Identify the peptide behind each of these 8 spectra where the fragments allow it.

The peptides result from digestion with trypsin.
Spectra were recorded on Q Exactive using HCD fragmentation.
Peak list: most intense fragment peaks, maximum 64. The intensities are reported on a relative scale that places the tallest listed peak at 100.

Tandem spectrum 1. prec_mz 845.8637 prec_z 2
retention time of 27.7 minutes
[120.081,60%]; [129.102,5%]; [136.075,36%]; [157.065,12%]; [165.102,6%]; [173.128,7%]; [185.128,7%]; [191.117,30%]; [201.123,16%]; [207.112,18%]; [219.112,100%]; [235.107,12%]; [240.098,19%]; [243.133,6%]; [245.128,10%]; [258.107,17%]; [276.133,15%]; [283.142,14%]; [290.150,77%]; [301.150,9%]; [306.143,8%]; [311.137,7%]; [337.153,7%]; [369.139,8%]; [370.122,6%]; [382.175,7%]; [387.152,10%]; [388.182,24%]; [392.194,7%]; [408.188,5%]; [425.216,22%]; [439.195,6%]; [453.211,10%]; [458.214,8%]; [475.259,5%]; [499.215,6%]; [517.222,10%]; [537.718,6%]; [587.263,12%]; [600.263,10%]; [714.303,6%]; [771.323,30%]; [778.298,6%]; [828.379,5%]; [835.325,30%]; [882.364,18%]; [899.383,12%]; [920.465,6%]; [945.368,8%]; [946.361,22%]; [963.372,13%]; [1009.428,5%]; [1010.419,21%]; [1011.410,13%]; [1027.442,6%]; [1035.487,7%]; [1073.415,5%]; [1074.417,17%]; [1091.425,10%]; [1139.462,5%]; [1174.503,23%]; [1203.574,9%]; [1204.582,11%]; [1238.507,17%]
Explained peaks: 120.08 F immonium | 129.10 y1-H2O | 136.08 Y immonium | 191.12 a2 | 207.11 int AY-CO | 219.11 b2 | 235.11 int AY | 276.13 int FQ | 283.14 int YF-CO | 290.15 b3 | 301.15 y3 | 306.14 int AAY | 311.14 int YF | 382.18 int AYF | 388.18 y4 | 425.22 a4 | 439.20 int YFQ | 453.21 b4 | 499.22 y5-H2O | 517.22 y5 | 537.72 y10-NH3^2 | 600.26 y6-CH4SO | 714.30 y7-CH4SO | 771.32 y8-CH4SO | 778.30 y7 | 835.33 y8 | 899.38 y9-CH4SO | 945.37 y9-H2O | 946.36 y9-NH3 | 963.37 y9 | 1010.42 b9-NH3 | 1027.44 y10-CH4SO | 1073.42 y10-H2O | 1074.42 y10-NH3 | 1091.43 y10 | 1174.50 b10 | 1238.51 y11
Proposed sequence: FAAYFQQGNM[+15.9949]ESN[-17.0265]GK, 0.75

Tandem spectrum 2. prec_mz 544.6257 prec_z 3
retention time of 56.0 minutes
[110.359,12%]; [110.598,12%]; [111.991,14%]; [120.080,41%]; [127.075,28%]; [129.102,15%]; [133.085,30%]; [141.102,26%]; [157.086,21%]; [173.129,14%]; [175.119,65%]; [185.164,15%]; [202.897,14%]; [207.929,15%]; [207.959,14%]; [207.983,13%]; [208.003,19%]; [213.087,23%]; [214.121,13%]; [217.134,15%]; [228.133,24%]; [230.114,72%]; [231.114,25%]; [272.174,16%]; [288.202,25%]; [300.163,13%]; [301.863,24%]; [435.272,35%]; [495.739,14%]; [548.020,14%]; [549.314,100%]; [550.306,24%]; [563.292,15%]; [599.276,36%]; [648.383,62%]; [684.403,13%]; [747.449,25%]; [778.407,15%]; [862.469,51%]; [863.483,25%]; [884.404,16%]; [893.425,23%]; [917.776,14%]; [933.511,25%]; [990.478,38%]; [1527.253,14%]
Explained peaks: 120.08 F immonium | 175.12 y1 | 228.13 b2 | 288.20 y2 | 435.27 y3 | 549.31 y4 | 599.28 b5 | 648.38 y5 | 747.45 y6 | 862.47 y7 | 884.40 b8 | 933.51 y8
Proposed sequence: LNDQQVADVVNFIR at M+1, 0.99
Theoretical neutral mass: 1629.8475 Da | Intensity explained: 43% | Bonds covered: 10 of 13 | Stretches of unproven order: L1-N2, D3-Q5

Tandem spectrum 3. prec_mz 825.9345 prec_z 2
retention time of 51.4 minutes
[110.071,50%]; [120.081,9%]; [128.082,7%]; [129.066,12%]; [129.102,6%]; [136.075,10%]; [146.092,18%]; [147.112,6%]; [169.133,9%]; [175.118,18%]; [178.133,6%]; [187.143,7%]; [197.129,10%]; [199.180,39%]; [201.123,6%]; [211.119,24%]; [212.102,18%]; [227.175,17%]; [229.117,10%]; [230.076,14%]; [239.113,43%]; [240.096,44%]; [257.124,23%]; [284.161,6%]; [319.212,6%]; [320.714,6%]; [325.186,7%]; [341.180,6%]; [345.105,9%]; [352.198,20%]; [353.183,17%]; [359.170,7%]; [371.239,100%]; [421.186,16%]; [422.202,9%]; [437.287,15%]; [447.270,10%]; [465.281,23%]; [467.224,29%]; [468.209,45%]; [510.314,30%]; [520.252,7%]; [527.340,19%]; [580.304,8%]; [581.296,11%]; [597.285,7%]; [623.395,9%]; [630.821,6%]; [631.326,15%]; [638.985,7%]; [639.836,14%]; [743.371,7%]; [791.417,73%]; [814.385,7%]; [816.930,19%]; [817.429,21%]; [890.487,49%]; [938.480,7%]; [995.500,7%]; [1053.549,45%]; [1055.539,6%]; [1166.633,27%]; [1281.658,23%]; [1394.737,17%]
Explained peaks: 136.08 Y immonium | 169.13 int PV-CO | 175.12 y1 | 197.13 int PV | 201.12 int LD-CO | 229.12 int LD | 239.11 b2-H2O | 240.10 b2-NH3 | 257.12 b2 | 352.20 b3-H2O | 353.18 b3-NH3 | 371.24 y3 | 421.19 int C[+47.9847]LR | 467.22 b4-H2O | 468.21 b4-NH3 | 510.31 y4-NH3 | 520.25 int VC[+47.9847]LR | 527.34 y4 | 580.30 b5-H2O | 581.30 b5-NH3 | 623.40 y5-NH3 | 743.37 b6-H2O | 791.42 y6 | 816.93 parent-H2O^2 | 817.43 parent-H2O^2 M+1 | 890.49 y7 | 1053.55 y8 | 1166.63 y9 | 1281.66 y10 | 1394.74 y11
Proposed sequence: QQLDLYVC[+47.9847]LRPVR, 0.90
Theoretical neutral mass: 1649.8559 Da | Intensity explained: 65% | Bonds covered: 9 of 12 | Stretches of unproven order: C8-L9, P11-V12

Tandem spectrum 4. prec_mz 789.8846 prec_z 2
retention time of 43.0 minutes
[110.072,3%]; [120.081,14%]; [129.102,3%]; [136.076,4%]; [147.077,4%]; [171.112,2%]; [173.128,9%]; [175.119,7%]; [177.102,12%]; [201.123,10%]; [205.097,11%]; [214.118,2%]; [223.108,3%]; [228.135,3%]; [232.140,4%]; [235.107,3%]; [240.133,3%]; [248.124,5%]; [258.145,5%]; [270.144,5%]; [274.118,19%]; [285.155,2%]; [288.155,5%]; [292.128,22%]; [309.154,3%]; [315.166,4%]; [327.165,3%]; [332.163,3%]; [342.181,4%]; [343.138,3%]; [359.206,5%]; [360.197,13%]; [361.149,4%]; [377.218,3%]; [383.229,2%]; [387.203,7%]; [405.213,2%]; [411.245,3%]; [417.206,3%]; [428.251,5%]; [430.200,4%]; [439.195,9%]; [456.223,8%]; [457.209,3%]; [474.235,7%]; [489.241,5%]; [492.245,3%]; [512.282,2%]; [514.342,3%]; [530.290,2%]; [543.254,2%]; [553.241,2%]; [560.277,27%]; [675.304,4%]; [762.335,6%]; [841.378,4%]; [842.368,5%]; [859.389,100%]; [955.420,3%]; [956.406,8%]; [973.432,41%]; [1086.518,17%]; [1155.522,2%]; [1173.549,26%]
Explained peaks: 120.08 F immonium | 173.13 int SL-CO | 175.12 y1 | 177.10 a2 | 201.12 int SL | 205.10 b2 | 228.14 int LN | 232.14 y2 | 235.11 int FS | 270.14 int SLS-H2O | 274.12 b3-H2O | 288.16 int SLS | 292.13 b3 | 315.17 int SLN | 360.20 y3 | 377.22 a4 | 387.20 b4-H2O | 405.21 b4 | 428.25 int LSLN | 430.20 y8^2 | 474.24 b5-H2O | 489.24 y4 | 492.25 b5 | 543.25 y5-NH3 | 560.28 y5 | 675.30 y6 | 762.34 y7 | 841.38 y8-H2O | 842.37 y8-NH3 | 859.39 y8 | 955.42 y9-H2O | 956.41 y9-NH3 | 973.43 y9 | 1086.52 y10 | 1173.55 y11
Proposed sequence: GFSLSLNPSDAEQGR at M+1, 0.99
Theoretical neutral mass: 1576.7481 Da | Intensity explained: 81% | Bonds covered: 13 of 14 | Stretches of unproven order: G1-F2

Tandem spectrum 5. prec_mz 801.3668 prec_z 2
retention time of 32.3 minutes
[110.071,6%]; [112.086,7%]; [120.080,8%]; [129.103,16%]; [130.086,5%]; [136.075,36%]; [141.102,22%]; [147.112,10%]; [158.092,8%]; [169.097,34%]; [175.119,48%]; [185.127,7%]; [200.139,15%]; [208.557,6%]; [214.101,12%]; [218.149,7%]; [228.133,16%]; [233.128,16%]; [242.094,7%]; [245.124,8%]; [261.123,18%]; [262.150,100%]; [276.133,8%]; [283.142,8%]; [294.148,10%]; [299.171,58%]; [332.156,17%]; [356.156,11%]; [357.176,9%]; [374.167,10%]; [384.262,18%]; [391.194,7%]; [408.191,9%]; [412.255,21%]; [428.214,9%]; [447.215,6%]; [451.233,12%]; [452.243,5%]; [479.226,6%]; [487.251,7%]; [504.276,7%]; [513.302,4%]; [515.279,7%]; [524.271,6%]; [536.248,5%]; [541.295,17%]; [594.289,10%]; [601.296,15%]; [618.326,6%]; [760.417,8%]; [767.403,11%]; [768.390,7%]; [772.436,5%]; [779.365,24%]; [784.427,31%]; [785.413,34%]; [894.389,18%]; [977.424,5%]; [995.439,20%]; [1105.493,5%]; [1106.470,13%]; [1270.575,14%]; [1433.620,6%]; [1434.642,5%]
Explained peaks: 120.08 F immonium | 129.10 y1-H2O | 130.09 y1-NH3 | 136.08 Y immonium | 141.10 a2 | 147.11 y1 | 169.10 b2 | 200.14 y2-H2O | 218.15 y2 | 332.16 b3 | 408.19 int PYF | 447.22 y4 | 451.23 a4 | 479.23 b4 | 536.25 int PYFQ | 594.29 y5 | 779.37 y7 | 894.39 y8 | 977.42 y9-H2O | 995.44 y9 | 1105.49 y10-H2O | 1106.47 y10-NH3 | 1270.58 y11 | 1433.62 y12
Proposed sequence: APYFQTN[+0.9840]GQFDNAK, 0.99
Theoretical neutral mass: 1600.7158 Da | Intensity explained: 35% | Bonds covered: 10 of 13 | Stretches of unproven order: A1-P2, G8-Q9, D11-N12

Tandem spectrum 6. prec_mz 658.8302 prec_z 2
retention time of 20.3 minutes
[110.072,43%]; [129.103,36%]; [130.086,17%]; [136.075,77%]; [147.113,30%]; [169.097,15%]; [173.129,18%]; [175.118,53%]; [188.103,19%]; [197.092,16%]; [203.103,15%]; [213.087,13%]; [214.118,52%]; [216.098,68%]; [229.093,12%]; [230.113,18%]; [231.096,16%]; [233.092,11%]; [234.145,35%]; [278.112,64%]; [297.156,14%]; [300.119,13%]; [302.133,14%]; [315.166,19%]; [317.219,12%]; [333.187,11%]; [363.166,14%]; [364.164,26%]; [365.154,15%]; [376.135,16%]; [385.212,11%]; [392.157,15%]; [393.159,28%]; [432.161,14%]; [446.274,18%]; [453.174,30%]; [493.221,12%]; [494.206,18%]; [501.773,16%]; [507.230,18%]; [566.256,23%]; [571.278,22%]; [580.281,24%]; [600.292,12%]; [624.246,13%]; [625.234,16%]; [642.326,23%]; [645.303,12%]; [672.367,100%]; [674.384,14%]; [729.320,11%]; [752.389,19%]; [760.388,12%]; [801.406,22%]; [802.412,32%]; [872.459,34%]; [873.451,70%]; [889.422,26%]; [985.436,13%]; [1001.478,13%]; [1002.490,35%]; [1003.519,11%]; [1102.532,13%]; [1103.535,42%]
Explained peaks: 175.12 y1 | 197.09 b2-NH3 | 214.12 b2 | 297.16 b3-H2O | 302.13 int TEA | 315.17 b3 | 333.19 y3 | 446.27 y4 | 672.37 y6 | 801.41 y7 | 802.41 y7 M+1 | 872.46 y8 | 1001.48 y9 | 1002.49 y9 M+1 | 1102.53 y10 | 1103.54 y10 M+1
Proposed sequence: VNTEAEPELSAR at M+1, 0.99
Theoretical neutral mass: 1314.6416 Da | Intensity explained: 31% | Bonds covered: 8 of 11 | Stretches of unproven order: V1-N2, P7-E8, S10-A11

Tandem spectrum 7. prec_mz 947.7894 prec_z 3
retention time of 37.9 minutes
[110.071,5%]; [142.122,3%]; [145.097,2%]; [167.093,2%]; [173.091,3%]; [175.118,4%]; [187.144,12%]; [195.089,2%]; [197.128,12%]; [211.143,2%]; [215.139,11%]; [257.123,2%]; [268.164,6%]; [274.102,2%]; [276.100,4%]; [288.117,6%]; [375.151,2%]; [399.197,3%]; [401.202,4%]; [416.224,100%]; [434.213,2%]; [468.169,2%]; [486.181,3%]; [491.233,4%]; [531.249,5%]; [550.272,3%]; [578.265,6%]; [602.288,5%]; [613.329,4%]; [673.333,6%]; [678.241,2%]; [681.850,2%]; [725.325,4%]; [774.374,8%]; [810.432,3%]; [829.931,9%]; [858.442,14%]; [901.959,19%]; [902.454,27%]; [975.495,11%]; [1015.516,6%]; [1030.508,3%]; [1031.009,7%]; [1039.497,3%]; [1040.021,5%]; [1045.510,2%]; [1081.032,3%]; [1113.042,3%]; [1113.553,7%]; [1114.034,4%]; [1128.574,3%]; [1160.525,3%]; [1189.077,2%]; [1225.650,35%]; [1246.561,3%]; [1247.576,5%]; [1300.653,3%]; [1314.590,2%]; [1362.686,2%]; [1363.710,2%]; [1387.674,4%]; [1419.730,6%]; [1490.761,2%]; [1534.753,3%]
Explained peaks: 110.07 H immonium | 145.10 int TA-CO | 167.09 int GH-CO | 173.09 int TA | 175.12 y1 | 187.14 a2 | 195.09 int GH | 197.13 b2-H2O | 211.14 int PL | 215.14 b2 | 257.12 y5-H2O^2 | 268.16 b3-H2O | 274.10 int AN[+0.9840]S | 276.10 int M[+15.9949]Q | 288.12 int TAN[+0.9840] | 375.15 int TAN[+0.9840]S | 399.20 y4-NH3 | 401.20 b4 | 416.22 y4 | 434.21 int PAAGH | 531.25 y5 | 602.29 y6 | 613.33 y12^2 | 774.37 y8 | 829.93 y17^2 | 858.44 y18^2 | 901.96 y19^2 | 902.45 y19^2 M+1 | 975.50 y20^2 | 1015.52 y10 | 1030.51 y21-H2O^2 | 1031.01 y21-NH3^2 | 1113.04 y22^2 | 1113.55 y22^2 M+1 | 1225.65 y12 | 1419.73 y14 | 1490.76 y15
Proposed sequence: ITAN[+0.9840]SEM[+15.9949]QFSGPAAGHPLLQTAADPSGR, 0.98
Theoretical neutral mass: 2840.3399 Da | Intensity explained: 80% | Bonds covered: 16 of 27 | Stretches of unproven order: I1-T2, A3-N4, S5-E6, M7-Q8, P12-A13, G15-H16, P17-L18, L19-Q20, T21-A22, P25-G27

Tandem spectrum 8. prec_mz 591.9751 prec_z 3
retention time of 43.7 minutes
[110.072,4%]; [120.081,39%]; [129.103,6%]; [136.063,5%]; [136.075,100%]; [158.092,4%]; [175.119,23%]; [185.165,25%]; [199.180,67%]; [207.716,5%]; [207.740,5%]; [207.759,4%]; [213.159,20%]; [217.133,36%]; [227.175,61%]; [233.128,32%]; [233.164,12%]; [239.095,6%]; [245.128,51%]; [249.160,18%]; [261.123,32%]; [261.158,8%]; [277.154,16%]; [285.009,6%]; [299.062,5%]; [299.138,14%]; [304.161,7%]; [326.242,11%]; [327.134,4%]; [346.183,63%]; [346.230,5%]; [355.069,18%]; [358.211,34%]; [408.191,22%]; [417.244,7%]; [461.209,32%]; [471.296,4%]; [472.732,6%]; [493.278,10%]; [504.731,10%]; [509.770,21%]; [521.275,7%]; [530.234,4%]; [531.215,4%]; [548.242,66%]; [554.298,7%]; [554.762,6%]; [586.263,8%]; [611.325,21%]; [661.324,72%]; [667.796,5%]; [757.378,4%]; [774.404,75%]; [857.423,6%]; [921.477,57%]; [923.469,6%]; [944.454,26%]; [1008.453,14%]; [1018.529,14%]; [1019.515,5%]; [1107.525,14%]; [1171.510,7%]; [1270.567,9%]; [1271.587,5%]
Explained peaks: 110.07 H immonium | 136.08 Y immonium | 158.09 y1-NH3 | 175.12 y1 | 199.18 a2 | 227.18 b2 | 304.16 y2 | 326.24 b3 | 417.24 y3 | 461.21 y7^2 | 472.73 y8-CH4SO^2 | 504.73 y8^2 | 554.30 y4 | 586.26 y9^2 | 611.33 y5 | 667.80 y10^2 | 857.42 y7-CH4SO | 944.45 y8-CH4SO | 1008.45 y8 | 1107.53 y9-CH4SO | 1171.51 y9
Proposed sequence: LLVLYYSM[+15.9949]YGHIER at M+1, 0.99
Theoretical neutral mass: 1771.8967 Da | Intensity explained: 34% | Bonds covered: 11 of 13 | Stretches of unproven order: M8-Y9